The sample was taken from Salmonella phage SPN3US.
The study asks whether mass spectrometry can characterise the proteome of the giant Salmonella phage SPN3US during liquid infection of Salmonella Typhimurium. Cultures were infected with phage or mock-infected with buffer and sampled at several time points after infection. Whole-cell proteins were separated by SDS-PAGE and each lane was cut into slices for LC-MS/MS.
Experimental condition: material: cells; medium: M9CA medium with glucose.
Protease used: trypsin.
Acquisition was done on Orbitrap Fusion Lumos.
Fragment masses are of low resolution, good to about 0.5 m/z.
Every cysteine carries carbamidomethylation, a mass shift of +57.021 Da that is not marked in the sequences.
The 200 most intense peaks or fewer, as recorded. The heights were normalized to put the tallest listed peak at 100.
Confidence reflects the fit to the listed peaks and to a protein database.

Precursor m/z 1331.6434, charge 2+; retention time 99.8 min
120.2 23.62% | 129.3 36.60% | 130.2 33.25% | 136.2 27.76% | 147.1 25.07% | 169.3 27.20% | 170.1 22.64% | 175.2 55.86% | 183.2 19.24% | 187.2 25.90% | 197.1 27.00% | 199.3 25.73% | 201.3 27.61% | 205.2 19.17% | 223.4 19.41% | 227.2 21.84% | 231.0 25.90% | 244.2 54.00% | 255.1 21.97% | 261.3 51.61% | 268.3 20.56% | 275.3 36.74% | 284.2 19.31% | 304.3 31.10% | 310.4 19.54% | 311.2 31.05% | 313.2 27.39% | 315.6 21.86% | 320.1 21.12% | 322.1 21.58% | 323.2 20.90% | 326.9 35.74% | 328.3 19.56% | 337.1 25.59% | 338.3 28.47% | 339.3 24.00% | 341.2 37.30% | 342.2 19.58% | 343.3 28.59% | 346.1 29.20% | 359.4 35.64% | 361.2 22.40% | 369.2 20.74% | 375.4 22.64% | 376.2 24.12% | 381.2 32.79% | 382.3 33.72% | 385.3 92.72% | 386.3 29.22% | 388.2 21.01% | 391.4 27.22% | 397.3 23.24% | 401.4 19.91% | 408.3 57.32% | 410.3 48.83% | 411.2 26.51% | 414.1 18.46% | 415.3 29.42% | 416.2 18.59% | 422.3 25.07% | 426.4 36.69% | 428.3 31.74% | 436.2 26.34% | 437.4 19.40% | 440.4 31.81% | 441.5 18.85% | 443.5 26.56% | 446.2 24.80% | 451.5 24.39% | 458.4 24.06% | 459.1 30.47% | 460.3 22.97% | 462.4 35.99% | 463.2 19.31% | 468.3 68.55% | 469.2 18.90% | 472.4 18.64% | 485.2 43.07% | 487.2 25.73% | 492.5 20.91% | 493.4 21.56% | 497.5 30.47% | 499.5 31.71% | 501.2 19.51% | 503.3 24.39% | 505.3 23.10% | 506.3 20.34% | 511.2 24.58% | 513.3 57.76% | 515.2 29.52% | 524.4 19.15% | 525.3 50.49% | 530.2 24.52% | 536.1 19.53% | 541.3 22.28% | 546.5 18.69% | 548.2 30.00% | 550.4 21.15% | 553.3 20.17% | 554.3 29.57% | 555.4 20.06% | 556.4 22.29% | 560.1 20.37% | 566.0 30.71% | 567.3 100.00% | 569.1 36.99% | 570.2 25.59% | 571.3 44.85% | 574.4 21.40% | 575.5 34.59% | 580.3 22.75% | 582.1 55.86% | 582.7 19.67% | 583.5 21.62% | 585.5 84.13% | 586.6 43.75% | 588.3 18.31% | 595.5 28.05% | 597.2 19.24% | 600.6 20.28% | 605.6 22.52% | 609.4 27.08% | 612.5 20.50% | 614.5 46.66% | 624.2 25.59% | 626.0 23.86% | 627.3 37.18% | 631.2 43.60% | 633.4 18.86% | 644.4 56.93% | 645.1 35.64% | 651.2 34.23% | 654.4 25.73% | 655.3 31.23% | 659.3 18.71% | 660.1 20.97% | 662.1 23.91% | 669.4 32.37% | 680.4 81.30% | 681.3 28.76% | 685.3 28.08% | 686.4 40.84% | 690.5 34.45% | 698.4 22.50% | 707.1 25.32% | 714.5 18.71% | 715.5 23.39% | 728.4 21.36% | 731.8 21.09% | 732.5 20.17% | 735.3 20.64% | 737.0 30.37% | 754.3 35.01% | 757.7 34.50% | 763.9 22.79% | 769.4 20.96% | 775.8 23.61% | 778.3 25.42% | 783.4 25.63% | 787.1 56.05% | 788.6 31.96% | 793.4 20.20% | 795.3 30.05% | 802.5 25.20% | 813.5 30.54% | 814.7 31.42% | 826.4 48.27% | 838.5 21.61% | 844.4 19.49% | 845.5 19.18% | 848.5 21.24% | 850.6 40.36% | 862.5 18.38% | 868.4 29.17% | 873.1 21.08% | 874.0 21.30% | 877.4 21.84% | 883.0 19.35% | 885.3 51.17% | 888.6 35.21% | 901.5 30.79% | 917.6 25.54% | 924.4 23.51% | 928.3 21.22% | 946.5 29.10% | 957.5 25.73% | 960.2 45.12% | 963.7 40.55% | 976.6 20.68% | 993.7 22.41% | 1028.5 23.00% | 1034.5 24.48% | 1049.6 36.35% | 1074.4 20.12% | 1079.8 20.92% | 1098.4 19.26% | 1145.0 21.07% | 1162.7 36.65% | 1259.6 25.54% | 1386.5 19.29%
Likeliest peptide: (pyro)-QLNGADGSADLAKYIQAGATYYFNK 0.90
Precursor mass error: +0.4 ppm
Matched intensity: 9%
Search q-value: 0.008
Stretches of unproven order: Q1-I15, G18-Y21
Identified fragments:
m/z 120.2: imm. F
m/z 129.3: y_1-H2O
m/z 136.2: imm. Y
m/z 147.1: y_1
m/z 197.1: a_2
m/z 261.3: y_2
m/z 311.2: a_3
m/z 408.3: y_3
m/z 554.3: a_6 or y_4-NH3
m/z 571.3: y_4
m/z 698.4: a_8
m/z 769.4: a_9
m/z 963.7: y_8
m/z 1034.5: y_9
m/z 1162.7: y_10